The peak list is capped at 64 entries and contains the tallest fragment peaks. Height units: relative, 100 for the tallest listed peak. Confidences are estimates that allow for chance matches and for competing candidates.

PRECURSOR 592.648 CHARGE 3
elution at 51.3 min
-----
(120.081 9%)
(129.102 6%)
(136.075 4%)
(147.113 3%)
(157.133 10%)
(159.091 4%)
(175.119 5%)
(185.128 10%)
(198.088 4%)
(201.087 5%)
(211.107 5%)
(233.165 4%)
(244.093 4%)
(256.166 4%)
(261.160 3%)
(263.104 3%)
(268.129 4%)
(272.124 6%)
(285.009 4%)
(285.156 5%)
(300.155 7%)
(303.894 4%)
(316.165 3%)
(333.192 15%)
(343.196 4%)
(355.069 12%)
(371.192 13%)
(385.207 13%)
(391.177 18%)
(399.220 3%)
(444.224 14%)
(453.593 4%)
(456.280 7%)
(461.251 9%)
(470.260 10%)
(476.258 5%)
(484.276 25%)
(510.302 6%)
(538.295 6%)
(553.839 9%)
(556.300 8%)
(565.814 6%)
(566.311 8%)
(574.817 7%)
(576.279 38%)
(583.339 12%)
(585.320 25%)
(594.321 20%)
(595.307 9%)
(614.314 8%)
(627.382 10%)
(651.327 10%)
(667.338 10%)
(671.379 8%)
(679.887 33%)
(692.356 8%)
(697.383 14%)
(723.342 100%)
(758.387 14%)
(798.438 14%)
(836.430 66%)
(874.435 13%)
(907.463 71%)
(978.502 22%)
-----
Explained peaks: 147.113 y1 | 333.192 y2 | 461.251 y3 | 576.279 y4 | 723.342 y5 | 836.430 y6 | 907.463 y7 | 978.502 y8 | 185.128 b2 | 256.166 b3 | 385.207 b4 | 484.276 b5 | 583.339 b6 | 697.383 b7 | 798.438 b8 | 129.102 y1-H2O | 316.165 y2-NH3 | 444.224 y3-NH3 | 157.133 a2 | 456.280 a5 | 201.087 AE internal | 233.165 LF-CO internal | 244.093 DQ internal | 261.160 LF internal | 263.104 FD internal | 272.124 AAE internal | 300.155 AEV internal | 371.192 AAEV internal | 399.220 AEVV internal | 120.081 Imm-F | 159.091 Imm-W
First choice: IAAEVVNTAALFDQWK
Estimated confidence: almost certain
Not ruled out: none
PTMs: none | Elemental formula: C82H126N20O24 | Share of listed intensity explained: 63% | Source protein: Aspartate aminotransferase (PPAR00522_LOCUS18601, A0A7S0YPE3) | Location: 341-356 | Order taken from the database: I1-A2

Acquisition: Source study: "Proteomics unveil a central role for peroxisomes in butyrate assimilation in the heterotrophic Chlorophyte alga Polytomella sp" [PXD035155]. The sample originates from Polytomella sp. SAG 198.80. The study asks which metabolic pathways let the non-photosynthetic green alga Polytomella sp. assimilate butyrate, a volatile fatty acid found in dark fermentation effluents. Cells were grown on acetate or butyrate at 1 gC/L, sampled in exponential phase and compared by label-free quantitative proteomics, with three biological replicates per carbon source. The proteins underwent trypsin digestion. Acquisition instrument: Q Exactive HF.